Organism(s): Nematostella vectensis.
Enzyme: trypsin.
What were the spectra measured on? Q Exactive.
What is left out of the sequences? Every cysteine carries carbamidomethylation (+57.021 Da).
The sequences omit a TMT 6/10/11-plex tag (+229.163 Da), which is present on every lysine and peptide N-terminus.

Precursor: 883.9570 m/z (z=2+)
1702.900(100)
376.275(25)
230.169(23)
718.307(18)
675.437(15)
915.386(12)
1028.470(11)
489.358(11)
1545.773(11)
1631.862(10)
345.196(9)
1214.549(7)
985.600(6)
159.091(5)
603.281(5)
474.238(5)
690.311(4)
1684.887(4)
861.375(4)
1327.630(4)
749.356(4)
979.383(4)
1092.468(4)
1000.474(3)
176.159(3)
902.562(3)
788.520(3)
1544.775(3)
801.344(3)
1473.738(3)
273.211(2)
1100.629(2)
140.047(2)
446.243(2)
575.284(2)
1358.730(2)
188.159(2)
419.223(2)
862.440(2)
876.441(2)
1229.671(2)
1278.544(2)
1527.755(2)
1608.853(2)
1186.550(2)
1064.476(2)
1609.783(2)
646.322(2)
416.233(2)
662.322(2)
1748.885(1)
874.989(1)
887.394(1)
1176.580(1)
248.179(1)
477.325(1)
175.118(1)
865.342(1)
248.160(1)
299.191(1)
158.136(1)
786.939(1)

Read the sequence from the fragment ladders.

The precursor sits at m/z 883.9570 with charge 2+, so the neutral mass is 1765.899 Da.

The y-ion series, read from the C-terminus, with a start of 19.018 (water plus a proton):
y1 376.275: +357.257 = K(+229.16)
y2 489.358: +113.083 = L/I
y3 675.437: +186.079 = W
y4 788.520: +113.083 = L/I
y5 902.562: +114.042 = N
From the final y ion to the whole peptide (MH+): 864.34 = an unassigned stretch

With a proton (1.007) as the starting point, the b ladder from the N-terminus reads:
b1 345.196: +344.189 = D with the terminal +229.16
b2 474.238: +129.042 = E
b3 603.281: +129.043 = E
b4 718.307: +115.026 = D
b5 865.342: +147.035 = M(+15.99)
b6 979.383: +114.041 = N
b7 1092.468: +113.085 = L/I
b8 1278.544: +186.076 = W
Remaining mass between the last b ion and MH+ - H2O: 470.35 = a mass that would fit K(+229.16) + L/I

The peptide comes out as DEEDM[Oxidation]NIWIK, calculated mass 1765.896 Da. The masses do not tell L from I, so that choice is not read from the ladders.

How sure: 0.99
What each peak is:
- 376.275: y1
- 489.358: y2
- 675.437: y3
- 788.520: y4
- 902.562: y5
- 345.196: b1
- 474.238: b2
- 603.281: b3
- 718.307: b4
- 865.342: b5
- 979.383: b6
- 1092.468: b7
- 1278.544: b8
- 985.600: y6-64
- 1100.629: y7-64
- 1229.671: y8-64
- 801.344: b5-64
- 915.386: b6-64
- 1028.470: b7-64
- 1214.549: b8-64
- 1327.630: b9-64
- 446.243: a2
- 575.284: a3
- 690.311: a4
- 1064.476: a7
- 159.091: immonium W
- 230.169: cleaved tag